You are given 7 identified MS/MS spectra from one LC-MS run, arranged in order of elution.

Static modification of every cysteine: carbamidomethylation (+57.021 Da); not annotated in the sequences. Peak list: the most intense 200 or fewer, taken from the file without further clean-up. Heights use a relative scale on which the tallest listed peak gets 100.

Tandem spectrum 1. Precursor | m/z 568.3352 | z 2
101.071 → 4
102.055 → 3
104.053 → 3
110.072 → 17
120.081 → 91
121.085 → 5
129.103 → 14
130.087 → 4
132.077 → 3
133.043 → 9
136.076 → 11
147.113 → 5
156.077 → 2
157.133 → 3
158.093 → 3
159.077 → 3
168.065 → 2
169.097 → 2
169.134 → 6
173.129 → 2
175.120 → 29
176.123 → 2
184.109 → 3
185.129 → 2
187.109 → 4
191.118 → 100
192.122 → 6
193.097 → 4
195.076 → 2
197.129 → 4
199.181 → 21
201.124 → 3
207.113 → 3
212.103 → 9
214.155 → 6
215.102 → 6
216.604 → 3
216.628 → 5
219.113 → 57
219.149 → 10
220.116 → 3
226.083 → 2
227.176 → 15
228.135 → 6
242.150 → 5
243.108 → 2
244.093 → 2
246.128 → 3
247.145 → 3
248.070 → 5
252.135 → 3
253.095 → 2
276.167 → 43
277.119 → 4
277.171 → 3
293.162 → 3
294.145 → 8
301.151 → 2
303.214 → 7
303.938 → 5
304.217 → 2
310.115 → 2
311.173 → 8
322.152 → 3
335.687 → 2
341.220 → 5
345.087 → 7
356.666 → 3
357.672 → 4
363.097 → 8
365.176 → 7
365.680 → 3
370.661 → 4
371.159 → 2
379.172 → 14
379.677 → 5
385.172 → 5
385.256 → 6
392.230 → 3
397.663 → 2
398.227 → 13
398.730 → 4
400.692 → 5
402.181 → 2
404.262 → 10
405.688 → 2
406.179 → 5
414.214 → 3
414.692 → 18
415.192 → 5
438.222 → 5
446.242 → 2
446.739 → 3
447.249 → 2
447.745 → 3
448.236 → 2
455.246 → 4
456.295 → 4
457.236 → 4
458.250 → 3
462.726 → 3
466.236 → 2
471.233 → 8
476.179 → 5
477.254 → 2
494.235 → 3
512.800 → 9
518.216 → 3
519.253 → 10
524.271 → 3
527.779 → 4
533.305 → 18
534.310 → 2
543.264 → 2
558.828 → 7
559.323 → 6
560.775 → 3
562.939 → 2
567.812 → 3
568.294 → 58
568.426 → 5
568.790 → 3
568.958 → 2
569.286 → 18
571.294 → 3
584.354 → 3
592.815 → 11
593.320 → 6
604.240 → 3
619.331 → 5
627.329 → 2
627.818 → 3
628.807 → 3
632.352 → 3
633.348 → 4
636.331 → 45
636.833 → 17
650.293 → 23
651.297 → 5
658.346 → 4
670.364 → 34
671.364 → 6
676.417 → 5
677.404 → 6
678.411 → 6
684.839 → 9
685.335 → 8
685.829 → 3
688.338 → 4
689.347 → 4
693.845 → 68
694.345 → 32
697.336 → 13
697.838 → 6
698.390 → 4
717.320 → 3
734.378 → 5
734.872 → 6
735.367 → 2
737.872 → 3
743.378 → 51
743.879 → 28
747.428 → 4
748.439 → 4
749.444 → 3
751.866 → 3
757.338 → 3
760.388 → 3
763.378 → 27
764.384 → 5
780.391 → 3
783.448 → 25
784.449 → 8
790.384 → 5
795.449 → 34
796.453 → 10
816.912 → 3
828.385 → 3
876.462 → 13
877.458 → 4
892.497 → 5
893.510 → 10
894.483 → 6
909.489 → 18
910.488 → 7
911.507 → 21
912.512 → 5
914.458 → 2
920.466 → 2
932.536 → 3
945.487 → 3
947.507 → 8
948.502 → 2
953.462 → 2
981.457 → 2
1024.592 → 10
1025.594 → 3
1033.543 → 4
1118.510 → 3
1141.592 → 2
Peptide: ILNPNQAPLR (prob. 0.90)
Calculated mass: 1134.6509 Da
Share of listed intensity explained: 12%
Fragment assignments:
m/z 175.120: y1+
m/z 385.256: y3+
m/z 456.295: y4+
m/z 584.354: y5+
m/z 698.390: y6+
m/z 795.449: y7+
m/z 398.227: y7++
m/z 909.489: y8+
m/z 455.246: y8++
m/z 227.176: b2+
m/z 341.220: b3+
m/z 158.093: y1-NH3+
m/z 446.739: y8-NH3++
m/z 734.378: b7-NH3+
m/z 199.181: a2+
m/z 559.323: p-H2O++
m/z 101.071: imm. Q
m/z 176.123: y1+ M+1
m/z 398.730: y7++ M+1
m/z 796.453: y7+ M+1
m/z 910.488: y8+ M+1
Probably mixed in: AFVDSCLQLHETKR, charge 3, m/z 568.62; its peaks: b2+ 219.113, y2+ 303.214, y3+ 404.262, y4+ 533.305, y5+ 670.364, y6+ 783.448, y7+ 911.507, y8+ 1024.592

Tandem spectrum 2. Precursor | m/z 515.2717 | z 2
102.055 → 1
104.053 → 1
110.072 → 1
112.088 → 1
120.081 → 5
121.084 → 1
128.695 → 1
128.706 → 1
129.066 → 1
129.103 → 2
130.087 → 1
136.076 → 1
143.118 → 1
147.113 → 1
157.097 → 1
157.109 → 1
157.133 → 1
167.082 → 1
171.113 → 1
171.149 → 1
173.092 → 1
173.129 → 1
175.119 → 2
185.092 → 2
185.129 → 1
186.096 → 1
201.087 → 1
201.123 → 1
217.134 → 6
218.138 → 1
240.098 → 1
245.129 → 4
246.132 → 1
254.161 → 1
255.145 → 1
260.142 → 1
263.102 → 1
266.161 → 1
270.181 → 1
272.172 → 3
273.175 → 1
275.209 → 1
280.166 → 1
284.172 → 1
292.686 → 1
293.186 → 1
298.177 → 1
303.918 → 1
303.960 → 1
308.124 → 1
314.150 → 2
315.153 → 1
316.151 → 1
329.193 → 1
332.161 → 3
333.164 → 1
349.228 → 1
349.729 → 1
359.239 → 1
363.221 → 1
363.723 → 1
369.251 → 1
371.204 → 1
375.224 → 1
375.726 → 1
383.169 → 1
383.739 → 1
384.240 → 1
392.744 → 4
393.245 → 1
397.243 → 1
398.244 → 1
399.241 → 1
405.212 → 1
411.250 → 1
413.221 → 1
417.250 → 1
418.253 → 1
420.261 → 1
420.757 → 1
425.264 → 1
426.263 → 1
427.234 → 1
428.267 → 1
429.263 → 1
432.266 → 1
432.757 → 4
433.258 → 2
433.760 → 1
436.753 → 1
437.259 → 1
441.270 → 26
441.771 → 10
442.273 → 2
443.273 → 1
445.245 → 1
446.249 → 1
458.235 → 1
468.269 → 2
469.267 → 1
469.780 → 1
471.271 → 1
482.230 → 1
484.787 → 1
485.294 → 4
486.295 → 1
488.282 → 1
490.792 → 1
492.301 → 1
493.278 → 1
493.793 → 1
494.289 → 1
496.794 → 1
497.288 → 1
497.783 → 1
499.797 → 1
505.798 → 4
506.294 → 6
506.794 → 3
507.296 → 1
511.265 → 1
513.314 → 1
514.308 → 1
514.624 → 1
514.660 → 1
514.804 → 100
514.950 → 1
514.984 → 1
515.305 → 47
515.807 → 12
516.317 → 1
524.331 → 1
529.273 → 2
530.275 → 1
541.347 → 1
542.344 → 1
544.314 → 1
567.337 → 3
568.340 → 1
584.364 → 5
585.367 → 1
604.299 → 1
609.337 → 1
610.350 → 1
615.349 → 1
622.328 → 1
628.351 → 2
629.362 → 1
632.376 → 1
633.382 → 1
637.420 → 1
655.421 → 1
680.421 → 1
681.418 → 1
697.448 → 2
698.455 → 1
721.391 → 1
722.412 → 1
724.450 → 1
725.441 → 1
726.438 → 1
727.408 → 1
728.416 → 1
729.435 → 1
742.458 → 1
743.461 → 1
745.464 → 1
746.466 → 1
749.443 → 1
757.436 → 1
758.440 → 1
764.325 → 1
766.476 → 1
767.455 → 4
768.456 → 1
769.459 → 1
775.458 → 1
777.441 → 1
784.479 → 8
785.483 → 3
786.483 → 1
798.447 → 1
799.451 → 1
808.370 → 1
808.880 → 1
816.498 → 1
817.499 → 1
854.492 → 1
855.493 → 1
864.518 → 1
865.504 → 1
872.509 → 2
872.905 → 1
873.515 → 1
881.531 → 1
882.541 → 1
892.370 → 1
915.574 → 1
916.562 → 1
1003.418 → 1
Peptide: FDPEIVGPR (prob. 0.90)
Calculated mass: 1028.5291 Da
Share of listed intensity explained: 5%
Fragment assignments:
m/z 175.119: y1+
m/z 272.172: y2+
m/z 329.193: y3+
m/z 428.267: y4+
m/z 541.347: y5+
m/z 263.102: b2+
m/z 157.109: y1-H2O+
m/z 254.161: y2-H2O+
m/z 255.145: y2-NH3+
m/z 749.443: y7-H2O+
m/z 375.224: y7-H2O++
m/z 332.161: a3+
m/z 102.055: imm. E
m/z 112.088: imm. R-NH3
m/z 120.081: imm. F
m/z 121.084: imm. F M+1
m/z 273.175: y2+ M+1
m/z 333.164: a3+ M+1
m/z 375.726: y7-H2O++ M+1

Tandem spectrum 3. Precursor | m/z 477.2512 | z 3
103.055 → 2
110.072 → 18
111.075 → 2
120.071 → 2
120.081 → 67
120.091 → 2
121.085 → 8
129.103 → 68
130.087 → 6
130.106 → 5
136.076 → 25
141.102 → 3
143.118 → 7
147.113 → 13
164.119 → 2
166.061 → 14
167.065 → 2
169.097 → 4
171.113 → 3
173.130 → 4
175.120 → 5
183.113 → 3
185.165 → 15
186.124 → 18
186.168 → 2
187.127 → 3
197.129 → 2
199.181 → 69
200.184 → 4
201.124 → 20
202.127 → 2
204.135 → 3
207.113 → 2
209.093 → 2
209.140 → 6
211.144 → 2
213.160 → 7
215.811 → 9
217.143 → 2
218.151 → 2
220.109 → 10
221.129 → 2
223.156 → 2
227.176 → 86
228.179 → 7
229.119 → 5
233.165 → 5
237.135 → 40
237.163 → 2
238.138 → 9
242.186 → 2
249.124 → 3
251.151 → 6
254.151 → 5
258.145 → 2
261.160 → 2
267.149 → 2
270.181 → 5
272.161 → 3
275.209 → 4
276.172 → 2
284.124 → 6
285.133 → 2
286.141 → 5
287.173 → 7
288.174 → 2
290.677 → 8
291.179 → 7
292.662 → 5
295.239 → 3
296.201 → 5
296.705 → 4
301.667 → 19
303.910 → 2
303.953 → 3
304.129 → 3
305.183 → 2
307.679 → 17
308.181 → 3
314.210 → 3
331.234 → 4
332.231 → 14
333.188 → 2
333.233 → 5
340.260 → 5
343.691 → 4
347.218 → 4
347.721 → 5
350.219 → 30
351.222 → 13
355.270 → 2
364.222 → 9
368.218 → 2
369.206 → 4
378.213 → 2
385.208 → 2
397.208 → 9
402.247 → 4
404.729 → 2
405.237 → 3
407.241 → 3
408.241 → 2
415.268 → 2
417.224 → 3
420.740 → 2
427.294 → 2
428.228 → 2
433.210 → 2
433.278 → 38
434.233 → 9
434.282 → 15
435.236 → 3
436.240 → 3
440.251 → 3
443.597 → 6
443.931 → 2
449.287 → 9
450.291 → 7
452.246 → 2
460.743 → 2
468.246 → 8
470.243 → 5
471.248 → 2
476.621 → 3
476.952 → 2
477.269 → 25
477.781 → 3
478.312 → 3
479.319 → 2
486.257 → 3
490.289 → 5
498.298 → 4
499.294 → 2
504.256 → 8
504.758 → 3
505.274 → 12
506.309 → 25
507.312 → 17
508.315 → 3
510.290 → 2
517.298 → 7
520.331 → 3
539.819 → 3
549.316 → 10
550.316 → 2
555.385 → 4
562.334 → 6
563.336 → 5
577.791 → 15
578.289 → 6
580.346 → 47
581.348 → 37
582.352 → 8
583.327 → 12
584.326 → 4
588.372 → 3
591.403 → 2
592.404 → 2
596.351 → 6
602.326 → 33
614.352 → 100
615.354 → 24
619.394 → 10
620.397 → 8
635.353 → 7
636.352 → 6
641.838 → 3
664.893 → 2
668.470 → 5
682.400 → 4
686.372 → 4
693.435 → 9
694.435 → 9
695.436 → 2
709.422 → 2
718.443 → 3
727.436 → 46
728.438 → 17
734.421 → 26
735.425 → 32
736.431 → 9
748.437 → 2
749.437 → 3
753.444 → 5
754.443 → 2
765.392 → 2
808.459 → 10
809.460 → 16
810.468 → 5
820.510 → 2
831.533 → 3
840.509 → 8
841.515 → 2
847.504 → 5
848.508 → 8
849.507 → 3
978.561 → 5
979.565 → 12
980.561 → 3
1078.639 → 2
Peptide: FKFSSFHFLNR (prob. 0.90)
Calculated mass: 1428.7303 Da
Share of listed intensity explained: 10%
Fragment assignments:
m/z 175.120: y1+
m/z 402.247: y3+
m/z 549.316: y4+
m/z 686.372: y5+
m/z 343.691: y5++
m/z 417.224: y6++
m/z 460.743: y7++
m/z 504.256: y8++
m/z 577.791: y9++
m/z 641.838: y10++
m/z 428.228: y10+++
m/z 276.172: b2+
m/z 110.072: imm. H
m/z 120.081: imm. F
m/z 111.075: imm. H M+1
m/z 121.085: imm. F M+1
m/z 504.758: y8++ M+1
m/z 550.316: y4+ M+1
m/z 578.289: y9++ M+1
Probably mixed in: VHLVGIDIFTGKK, charge 3, m/z 476.29; its peaks: y1+ 147.113, b2+ 237.135, y2+ 275.209, y3+ 332.231, b3+ 350.219, y4+ 433.278, b4+ 449.287, b5+ 506.309, y5+ 580.346, b6+ 619.394, y6+ 693.435, b7+ 734.421, y7+ 808.459, b8+ 847.504, y9+ 978.561

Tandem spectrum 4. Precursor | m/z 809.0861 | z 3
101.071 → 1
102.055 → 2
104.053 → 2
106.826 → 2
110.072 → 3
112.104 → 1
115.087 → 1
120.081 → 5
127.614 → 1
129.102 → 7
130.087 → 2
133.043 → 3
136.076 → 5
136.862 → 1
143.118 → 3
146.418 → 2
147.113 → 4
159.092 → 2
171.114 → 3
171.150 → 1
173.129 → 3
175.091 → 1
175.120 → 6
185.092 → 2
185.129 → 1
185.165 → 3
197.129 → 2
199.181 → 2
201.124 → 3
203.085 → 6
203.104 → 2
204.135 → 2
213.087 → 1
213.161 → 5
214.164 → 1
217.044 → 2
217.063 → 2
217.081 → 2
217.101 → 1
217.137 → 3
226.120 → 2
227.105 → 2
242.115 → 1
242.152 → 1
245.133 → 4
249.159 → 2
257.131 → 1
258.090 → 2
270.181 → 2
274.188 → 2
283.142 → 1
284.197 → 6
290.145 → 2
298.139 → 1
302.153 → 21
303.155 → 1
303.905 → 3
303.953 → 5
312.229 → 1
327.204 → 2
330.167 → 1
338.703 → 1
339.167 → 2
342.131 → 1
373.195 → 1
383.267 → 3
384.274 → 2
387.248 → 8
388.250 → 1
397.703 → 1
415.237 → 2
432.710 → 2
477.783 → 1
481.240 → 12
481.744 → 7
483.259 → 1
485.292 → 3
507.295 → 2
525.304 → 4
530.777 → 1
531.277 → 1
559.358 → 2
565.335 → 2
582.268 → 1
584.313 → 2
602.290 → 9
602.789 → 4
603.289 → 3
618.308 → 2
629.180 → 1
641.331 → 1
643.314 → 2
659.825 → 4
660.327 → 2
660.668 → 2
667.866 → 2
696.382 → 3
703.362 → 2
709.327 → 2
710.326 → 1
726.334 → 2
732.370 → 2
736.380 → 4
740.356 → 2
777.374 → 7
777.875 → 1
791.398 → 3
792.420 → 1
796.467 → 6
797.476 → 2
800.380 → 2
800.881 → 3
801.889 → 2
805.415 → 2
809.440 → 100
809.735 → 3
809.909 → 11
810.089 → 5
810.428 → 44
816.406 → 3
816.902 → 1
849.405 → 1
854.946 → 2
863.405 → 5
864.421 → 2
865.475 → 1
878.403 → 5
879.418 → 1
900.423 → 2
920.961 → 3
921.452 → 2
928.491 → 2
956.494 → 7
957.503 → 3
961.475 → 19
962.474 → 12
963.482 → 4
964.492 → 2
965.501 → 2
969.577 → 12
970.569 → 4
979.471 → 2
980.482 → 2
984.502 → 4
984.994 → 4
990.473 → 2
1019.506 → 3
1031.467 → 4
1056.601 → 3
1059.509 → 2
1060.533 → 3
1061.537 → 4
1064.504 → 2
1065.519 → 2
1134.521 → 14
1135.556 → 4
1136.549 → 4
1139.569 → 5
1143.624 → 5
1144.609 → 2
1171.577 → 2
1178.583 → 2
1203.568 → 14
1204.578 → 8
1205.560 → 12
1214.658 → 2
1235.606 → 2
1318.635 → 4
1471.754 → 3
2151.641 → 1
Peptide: GLIPGSLQNEPTASVPPQSDVYR (prob. 0.90)
Calculated mass: 2424.2285 Da
Share of listed intensity explained: 15%
Fragment assignments:
m/z 175.120: y1+
m/z 864.421: y7+
m/z 432.710: y7++
m/z 961.475: y8+
m/z 481.240: y8++
m/z 1060.533: y9+
m/z 530.777: y9++
m/z 171.114: b2+
m/z 284.197: b3+
m/z 525.304: b6+
m/z 507.295: b6-H2O+
m/z 143.118: a2+
m/z 101.071: imm. Q
m/z 102.055: imm. E
m/z 136.076: imm. Y
m/z 481.744: y8++ M+1
m/z 531.277: y9++ M+1
m/z 962.474: y8+ M+1
m/z 963.482: y8+ M+2
m/z 964.492: y8+ M+3
m/z 1061.537: y9+ M+1

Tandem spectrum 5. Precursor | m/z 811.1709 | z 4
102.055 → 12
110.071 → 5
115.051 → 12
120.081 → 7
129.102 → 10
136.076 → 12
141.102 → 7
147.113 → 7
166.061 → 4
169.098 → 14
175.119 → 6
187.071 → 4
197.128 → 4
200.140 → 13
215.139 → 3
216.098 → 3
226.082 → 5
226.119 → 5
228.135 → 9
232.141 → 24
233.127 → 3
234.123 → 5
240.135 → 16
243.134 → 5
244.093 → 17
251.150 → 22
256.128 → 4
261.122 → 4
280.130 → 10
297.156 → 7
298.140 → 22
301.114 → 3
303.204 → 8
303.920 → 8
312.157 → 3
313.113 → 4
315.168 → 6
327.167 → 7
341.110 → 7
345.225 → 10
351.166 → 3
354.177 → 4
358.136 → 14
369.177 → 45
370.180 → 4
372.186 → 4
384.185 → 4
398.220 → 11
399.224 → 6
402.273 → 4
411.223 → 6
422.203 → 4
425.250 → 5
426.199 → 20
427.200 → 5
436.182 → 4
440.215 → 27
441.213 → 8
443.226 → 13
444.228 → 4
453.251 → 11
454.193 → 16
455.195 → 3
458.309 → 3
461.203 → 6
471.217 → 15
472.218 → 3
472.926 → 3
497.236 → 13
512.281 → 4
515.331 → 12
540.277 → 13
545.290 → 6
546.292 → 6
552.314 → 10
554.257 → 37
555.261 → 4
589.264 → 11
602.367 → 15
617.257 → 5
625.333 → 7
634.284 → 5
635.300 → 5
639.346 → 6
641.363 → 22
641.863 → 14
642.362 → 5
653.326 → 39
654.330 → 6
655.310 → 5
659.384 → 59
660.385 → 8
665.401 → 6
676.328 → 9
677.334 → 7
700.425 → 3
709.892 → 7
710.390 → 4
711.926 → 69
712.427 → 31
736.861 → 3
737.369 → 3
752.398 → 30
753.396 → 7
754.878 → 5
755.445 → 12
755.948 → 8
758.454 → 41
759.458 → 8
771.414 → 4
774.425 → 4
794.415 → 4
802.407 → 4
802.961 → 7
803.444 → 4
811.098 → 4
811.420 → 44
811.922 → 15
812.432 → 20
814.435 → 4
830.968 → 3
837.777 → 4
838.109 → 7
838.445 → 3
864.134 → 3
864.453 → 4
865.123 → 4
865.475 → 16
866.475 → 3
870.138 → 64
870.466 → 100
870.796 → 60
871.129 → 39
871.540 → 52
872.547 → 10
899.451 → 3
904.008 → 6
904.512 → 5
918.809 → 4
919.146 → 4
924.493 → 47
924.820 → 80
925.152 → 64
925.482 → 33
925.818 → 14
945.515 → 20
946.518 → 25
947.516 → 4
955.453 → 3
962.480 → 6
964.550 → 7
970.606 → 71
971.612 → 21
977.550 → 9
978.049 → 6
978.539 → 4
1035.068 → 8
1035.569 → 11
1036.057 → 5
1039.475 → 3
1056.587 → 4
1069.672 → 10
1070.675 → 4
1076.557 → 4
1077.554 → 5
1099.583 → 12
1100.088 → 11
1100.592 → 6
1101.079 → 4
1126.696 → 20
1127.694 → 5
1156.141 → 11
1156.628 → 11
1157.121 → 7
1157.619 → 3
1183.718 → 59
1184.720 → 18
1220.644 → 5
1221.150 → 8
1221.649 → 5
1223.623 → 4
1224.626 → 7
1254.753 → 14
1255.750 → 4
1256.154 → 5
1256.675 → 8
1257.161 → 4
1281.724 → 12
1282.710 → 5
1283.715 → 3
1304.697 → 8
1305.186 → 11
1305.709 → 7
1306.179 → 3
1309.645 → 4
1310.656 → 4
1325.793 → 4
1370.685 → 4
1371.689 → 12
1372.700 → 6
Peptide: GGENIYPAELEDFFLKHPQVQEAQVVGVK (prob. 0.99)
Calculated mass: 3240.6455 Da
Share of listed intensity explained: 40%
Fragment assignments:
m/z 147.113: y1+
m/z 303.204: y3+
m/z 402.273: y4+
m/z 700.425: y7+
m/z 1056.587: y10+
m/z 1281.724: y12+
m/z 641.363: y12++
m/z 709.892: y13++
m/z 904.008: y16++
m/z 977.550: y17++
m/z 1035.068: y18++
m/z 1099.583: y19++
m/z 1156.141: y20++
m/z 1220.644: y21++
m/z 1256.154: y22++
m/z 837.777: y22+++
m/z 1304.697: y23++
m/z 870.138: y23+++
m/z 924.493: y24+++
m/z 115.051: b2+
m/z 244.093: b3+
m/z 358.136: b4+
m/z 471.217: b5+
m/z 634.284: b6+
m/z 129.102: y1-H2O+
m/z 226.082: b3-H2O+
m/z 341.110: b4-NH3+
m/z 454.193: b5-NH3+
m/z 617.257: b6-NH3+
m/z 216.098: a3+
m/z 443.226: a5+
m/z 280.130: PAE-H2O internal
m/z 298.140: PAE internal
m/z 301.114: GEN internal
m/z 411.223: PAEL internal
m/z 461.203: YPAE internal
m/z 653.326: PQVQEA internal
m/z 102.055: imm. E
m/z 110.071: imm. H
m/z 120.081: imm. F
m/z 136.076: imm. Y
m/z 444.228: a5+ M+1
m/z 455.195: b5-NH3+ M+1
m/z 472.218: b5+ M+1
m/z 641.863: y12++ M+1
m/z 642.362: y12++ M+2
m/z 654.330: PQVQEA internal M+1
m/z 710.390: y13++ M+1
m/z 838.109: y22+++ M+1
m/z 838.445: y22+++ M+2
m/z 870.466: y23+++ M+1
m/z 870.796: y23+++ M+2
m/z 871.129: y23+++ M+3
m/z 904.512: y16++ M+1
m/z 924.820: y24+++ M+1
m/z 925.152: y24+++ M+2
m/z 925.482: y24+++ M+3
m/z 978.049: y17++ M+1
m/z 1035.569: y18++ M+1
m/z 1100.088: y19++ M+1
m/z 1100.592: y19++ M+2
m/z 1221.150: y21++ M+1
m/z 1221.649: y21++ M+2

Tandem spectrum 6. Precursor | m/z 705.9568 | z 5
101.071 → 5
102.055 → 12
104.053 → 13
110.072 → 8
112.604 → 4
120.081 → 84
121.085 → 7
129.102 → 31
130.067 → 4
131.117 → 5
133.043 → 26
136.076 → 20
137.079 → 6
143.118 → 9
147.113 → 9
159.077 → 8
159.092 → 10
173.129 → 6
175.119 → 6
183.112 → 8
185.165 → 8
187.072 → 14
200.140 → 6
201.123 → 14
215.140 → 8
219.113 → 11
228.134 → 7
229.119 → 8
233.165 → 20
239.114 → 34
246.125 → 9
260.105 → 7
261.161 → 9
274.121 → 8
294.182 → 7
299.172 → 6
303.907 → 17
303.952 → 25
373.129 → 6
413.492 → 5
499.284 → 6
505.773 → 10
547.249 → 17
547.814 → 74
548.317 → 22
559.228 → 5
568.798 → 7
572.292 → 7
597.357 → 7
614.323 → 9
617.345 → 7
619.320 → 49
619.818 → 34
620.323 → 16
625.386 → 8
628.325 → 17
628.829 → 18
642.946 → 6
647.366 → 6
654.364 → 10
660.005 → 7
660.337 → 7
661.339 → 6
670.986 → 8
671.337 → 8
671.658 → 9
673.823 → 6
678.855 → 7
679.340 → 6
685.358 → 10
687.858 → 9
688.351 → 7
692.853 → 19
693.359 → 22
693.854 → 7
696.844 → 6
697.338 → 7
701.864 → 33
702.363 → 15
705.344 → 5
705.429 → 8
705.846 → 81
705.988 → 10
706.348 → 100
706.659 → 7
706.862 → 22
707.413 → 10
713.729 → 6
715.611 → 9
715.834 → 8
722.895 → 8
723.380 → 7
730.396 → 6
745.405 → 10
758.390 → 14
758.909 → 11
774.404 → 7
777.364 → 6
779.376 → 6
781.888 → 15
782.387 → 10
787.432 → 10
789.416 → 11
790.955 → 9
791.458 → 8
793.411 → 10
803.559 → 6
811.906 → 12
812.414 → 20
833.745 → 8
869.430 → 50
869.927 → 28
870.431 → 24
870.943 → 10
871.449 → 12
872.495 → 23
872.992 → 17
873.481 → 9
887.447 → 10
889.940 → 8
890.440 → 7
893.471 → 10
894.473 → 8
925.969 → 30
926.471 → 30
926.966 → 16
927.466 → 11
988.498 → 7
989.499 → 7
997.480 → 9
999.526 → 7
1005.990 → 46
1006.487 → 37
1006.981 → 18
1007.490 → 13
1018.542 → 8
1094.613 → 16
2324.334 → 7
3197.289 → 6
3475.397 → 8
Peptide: THPVHPELVSGTFLCLDCQTVIKDVEQQFK (prob. 0.90)
Calculated mass: 3524.7432 Da
Share of listed intensity explained: 45%
Fragment assignments:
m/z 147.113: y1+
m/z 294.182: y2+
m/z 679.340: y5+
m/z 617.345: y10++
m/z 811.906: y13++
m/z 869.430: y14++
m/z 925.969: y15++
m/z 1005.990: y16++
m/z 670.986: y16+++
m/z 239.114: b2+
m/z 572.292: b5+
m/z 505.773: b9++
m/z 628.325: b12++
m/z 701.864: b13++
m/z 758.390: b14++
m/z 129.102: y1-H2O+
m/z 722.895: y12-H2O++
m/z 723.380: y12-NH3++
m/z 997.480: y16-NH3++
m/z 893.471: b8-H2O+
m/z 568.798: b11-H2O++
m/z 619.320: b12-H2O++
m/z 692.853: b13-H2O++
m/z 101.071: imm. Q
m/z 102.055: imm. E
m/z 110.072: imm. H
m/z 120.081: imm. F
m/z 133.043: imm. C(cam)
m/z 121.085: imm. F M+1
m/z 619.818: b12-H2O++ M+1
m/z 620.323: b12-H2O++ M+2
m/z 628.829: b12++ M+1
m/z 693.359: b13-H2O++ M+1
m/z 693.854: b13-H2O++ M+2
m/z 702.363: b13++ M+1
m/z 812.414: y13++ M+1
m/z 869.927: y14++ M+1
m/z 870.431: y14++ M+2
m/z 894.473: b8-H2O+ M+1
m/z 926.471: y15++ M+1
m/z 926.966: y15++ M+2
m/z 927.466: y15++ M+3
m/z 1006.487: y16++ M+1
m/z 1006.981: y16++ M+2
m/z 1007.490: y16++ M+3

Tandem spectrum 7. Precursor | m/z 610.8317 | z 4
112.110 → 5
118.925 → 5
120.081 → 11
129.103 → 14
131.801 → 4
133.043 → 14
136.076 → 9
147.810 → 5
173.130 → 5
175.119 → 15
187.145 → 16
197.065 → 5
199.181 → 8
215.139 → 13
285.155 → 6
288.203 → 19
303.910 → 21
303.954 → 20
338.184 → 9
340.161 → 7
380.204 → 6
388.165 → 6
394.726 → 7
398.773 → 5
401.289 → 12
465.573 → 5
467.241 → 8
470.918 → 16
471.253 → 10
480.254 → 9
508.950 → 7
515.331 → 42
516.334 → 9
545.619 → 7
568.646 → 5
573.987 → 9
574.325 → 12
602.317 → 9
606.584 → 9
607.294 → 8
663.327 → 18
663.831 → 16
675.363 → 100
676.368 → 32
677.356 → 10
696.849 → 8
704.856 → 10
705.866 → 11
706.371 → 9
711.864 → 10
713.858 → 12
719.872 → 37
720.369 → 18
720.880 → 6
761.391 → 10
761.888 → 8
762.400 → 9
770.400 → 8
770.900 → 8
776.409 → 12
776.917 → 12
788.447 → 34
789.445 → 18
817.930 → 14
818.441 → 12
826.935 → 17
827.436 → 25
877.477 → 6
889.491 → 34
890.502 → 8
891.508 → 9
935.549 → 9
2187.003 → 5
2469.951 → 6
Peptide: KNHSPDEFKELILTLCNLIR (prob. 0.99)
Calculated mass: 2439.2944 Da
Share of listed intensity explained: 61%
Fragment assignments:
m/z 175.119: y1+
m/z 288.203: y2+
m/z 401.289: y3+
m/z 515.331: y4+
m/z 675.363: y5+
m/z 338.184: y5++
m/z 788.447: y6+
m/z 394.726: y6++
m/z 889.491: y7+
m/z 380.204: b3+
m/z 467.241: b4+
m/z 340.161: b6++
m/z 663.327: b11++
m/z 719.872: b12++
m/z 480.254: b12+++
m/z 776.409: b13++
m/z 826.935: b14++
m/z 817.930: b14-H2O++
m/z 187.145: LT-CO internal
m/z 215.139: LT internal
m/z 388.165: LCN internal
m/z 120.081: imm. F
m/z 133.043: imm. C(cam)
m/z 516.334: y4+ M+1
m/z 663.831: b11++ M+1
m/z 676.368: y5+ M+1
m/z 720.369: b12++ M+1
m/z 776.917: b13++ M+1
m/z 789.445: y6+ M+1
m/z 827.436: b14++ M+1
m/z 890.502: y7+ M+1

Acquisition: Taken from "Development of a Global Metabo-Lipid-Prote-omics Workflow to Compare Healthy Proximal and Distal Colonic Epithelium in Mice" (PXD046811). The sample derives from Mus musculus. Recorded for this sample: genotype: wild type; health: healthy. Proteolysis: trypsin. Instrument: Q Exactive HF-X, HCD.